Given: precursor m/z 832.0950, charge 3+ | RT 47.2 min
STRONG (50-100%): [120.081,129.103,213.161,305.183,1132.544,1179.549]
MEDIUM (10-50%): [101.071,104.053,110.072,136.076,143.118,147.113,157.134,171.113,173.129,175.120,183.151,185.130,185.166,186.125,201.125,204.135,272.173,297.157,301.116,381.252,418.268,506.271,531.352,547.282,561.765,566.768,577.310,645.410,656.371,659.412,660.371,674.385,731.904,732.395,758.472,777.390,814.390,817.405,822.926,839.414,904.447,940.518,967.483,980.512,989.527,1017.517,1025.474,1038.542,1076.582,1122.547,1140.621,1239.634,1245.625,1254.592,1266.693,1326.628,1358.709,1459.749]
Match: VIVSLFVNPAQFGPGEDFAAYPR, probability 90%
Modifications: none
Chemical formula: C118H172N28O32
Theoretical neutral mass: 2493.2692 Da
Mass error: -2.4 ppm
Backbone bonds with an ion: 12 of 22
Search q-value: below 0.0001
Species: Nitratidesulfovibrio vulgaris
Measured neutral mass: 2493.263 Da
Order not shown by the fragments: V1-I2, V3-F6, N8-Q11, G15-E16, D17-F18, A20-Y21
Labelled peaks: 120.081 F immonium, 1179.549 y11, 1132.544 y21-H2O(2+), 213.161 b2, 185.166 a2, 1122.547 y10, 561.765 y10(2+), 136.076 Y immonium, 1326.628 y12, 175.120 y1, 272.173 y2, 839.414 y7, 101.071 Q immonium, 659.412 b6, 506.271 y4, 1025.474 y9, 381.252 b4-H2O, 297.157 internal PAQ, 758.472 b7, 577.310 y5

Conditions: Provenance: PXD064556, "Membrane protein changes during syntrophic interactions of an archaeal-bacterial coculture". Species listed for the study: Nitratidesulfovibrio vulgaris str. Hildenborough and Methanococcus maripaludis S2. Experimental condition: material: whole cells; medium: CCMA medium, anaerobic, 37 °C; time: stationary phase. Digestion of the proteins employed trypsin. Spectra from Orbitrap Exploris 480, fragmentation method HCD.